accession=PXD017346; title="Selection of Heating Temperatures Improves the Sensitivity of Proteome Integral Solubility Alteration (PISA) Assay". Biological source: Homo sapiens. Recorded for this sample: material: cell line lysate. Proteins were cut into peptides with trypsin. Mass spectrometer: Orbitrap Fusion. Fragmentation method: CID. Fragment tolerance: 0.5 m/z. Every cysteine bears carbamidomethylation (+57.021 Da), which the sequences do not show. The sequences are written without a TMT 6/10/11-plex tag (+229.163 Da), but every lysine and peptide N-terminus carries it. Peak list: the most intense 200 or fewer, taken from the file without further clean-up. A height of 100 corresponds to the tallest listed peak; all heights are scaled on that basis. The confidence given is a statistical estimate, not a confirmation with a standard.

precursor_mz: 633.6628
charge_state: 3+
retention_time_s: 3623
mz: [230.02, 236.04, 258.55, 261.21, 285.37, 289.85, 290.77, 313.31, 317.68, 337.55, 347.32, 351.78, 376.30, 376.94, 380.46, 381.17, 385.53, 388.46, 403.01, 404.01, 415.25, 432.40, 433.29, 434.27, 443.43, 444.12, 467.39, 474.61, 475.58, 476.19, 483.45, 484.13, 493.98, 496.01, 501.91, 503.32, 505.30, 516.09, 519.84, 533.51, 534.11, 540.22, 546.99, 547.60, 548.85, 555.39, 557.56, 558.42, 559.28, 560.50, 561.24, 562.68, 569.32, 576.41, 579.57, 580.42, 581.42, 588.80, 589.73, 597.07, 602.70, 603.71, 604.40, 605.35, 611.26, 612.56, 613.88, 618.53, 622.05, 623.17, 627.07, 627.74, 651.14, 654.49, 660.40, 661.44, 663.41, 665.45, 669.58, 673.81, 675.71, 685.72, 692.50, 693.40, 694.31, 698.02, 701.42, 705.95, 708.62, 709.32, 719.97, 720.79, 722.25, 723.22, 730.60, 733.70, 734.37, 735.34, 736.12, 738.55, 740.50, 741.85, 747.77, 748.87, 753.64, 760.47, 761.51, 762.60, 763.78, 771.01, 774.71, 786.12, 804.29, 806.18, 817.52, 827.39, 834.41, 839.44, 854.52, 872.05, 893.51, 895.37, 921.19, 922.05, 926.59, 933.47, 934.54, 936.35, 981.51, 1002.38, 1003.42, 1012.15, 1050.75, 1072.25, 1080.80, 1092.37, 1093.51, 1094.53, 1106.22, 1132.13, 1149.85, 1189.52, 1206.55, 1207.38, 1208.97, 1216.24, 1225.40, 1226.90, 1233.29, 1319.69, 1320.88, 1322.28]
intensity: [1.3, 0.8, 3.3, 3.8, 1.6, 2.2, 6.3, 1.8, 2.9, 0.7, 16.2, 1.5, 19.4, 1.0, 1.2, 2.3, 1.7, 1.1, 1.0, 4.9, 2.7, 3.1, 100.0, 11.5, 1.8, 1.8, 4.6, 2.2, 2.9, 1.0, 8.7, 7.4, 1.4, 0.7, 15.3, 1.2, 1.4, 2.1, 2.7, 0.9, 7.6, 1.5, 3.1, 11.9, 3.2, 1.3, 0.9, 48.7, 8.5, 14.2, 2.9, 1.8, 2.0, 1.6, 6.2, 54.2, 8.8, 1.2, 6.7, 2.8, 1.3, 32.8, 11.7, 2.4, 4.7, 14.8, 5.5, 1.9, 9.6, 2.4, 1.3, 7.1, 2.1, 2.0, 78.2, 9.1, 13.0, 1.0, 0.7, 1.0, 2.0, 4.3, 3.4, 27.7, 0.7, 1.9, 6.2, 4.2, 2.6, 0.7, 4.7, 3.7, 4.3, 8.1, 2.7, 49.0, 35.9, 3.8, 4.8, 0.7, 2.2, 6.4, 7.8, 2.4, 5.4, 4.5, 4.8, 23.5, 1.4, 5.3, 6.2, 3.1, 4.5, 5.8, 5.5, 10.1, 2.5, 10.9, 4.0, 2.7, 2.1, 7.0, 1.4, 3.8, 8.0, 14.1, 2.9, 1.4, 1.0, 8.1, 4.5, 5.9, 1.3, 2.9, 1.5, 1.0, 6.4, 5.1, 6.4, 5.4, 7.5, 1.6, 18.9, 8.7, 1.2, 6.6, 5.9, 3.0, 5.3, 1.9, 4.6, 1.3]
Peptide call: WMAWECILM[+15.9949]GK 99%
PTMs: oxidation on M9; Monoisotopic mass: 1897.9658 Da; Error: +0.4 ppm; Explained intensity: 45%; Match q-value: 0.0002; Protein: Epithelial discoidin domain-containing receptor 1 (DDR1, Q08345); Location: 809-819; Species: Homo sapiens; Precursor neutral mass: 1897.967 Da; Residues the ladder does not order: W1-E5
Ions assigned: y4++ = 347.32 | y1 = 376.30 | y2 = 433.29 | y2 M+1 = 434.27 | b6++ = 547.60 | y3 = 580.42 | y3 M+1 = 581.42 | b7++ = 603.71 | b8++ = 660.40 | y4 = 693.40 | y4 M+1 = 694.31 | b9++ = 733.70 | b10++ = 762.60 | b5 = 933.47 | b5 M+1 = 934.54 | b6 = 1093.51 | b6 M+1 = 1094.53 | b7 = 1206.55 | b7 M+1 = 1207.38